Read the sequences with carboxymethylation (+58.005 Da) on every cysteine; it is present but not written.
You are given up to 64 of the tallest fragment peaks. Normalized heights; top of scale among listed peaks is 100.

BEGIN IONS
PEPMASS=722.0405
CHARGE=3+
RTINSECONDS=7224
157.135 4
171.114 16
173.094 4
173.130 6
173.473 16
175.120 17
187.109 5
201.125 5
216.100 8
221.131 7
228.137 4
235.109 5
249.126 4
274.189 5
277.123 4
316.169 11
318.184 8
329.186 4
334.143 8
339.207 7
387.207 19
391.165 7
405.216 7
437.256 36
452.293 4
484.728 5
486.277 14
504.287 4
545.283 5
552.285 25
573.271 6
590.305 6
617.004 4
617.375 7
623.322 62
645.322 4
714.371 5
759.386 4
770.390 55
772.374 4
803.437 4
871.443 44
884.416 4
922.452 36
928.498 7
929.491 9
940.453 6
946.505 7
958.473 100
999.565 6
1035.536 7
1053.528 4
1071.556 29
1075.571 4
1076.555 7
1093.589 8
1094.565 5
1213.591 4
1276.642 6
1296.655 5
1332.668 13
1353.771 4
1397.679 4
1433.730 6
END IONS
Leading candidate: AVFSVLNTGGFLSTFADYVR
Confidence: confident
Mods: none | Molecular formula: C101H150N24O29 | Mass error: -0.2 ppm | Share of listed intensity explained: 76% | Bond coverage: 17 of 19 | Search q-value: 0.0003 | Neutral mass: 2163.100 Da | Order not shown by the fragments: A1-V2
Ion assignments: 171.114 = b2, 173.130 = internal LS-28, 175.120 = y1, 187.109 = internal SV, 201.125 = internal LS, 216.100 = internal NT, 221.131 = internal TF-28, 228.137 = internal LN, 235.109 = internal FS, 249.126 = internal TF, 274.189 = y2, 318.184 = b3, 329.186 = internal LNT, 334.143 = internal FAD, 387.207 = b4-18, 405.216 = b4, 437.256 = y3, 486.277 = b5-18, 504.287 = b5, 552.285 = y4, 617.375 = b6, 623.322 = y5, 770.390 = y6, 871.443 = y7, 928.498 = b10-18, 929.491 = b10-17, 940.453 = y8-18, 946.505 = b10, 958.473 = y8, 1053.528 = y9-18, 1071.556 = y9, 1075.571 = b11-18, 1076.555 = b11-17, 1093.589 = b11, 1332.668 = y12, 1433.730 = y13

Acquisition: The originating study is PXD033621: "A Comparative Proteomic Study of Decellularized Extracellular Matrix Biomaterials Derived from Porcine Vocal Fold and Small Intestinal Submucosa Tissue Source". Species: Sus scrofa. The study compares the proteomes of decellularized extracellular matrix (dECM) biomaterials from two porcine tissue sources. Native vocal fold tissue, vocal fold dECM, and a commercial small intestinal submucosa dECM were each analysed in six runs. Sample conditions: material: small intestinal submucosa; treatment: decellularized (commercial). Proteins were digested with trypsin. The spectra were recorded on Orbitrap Fusion.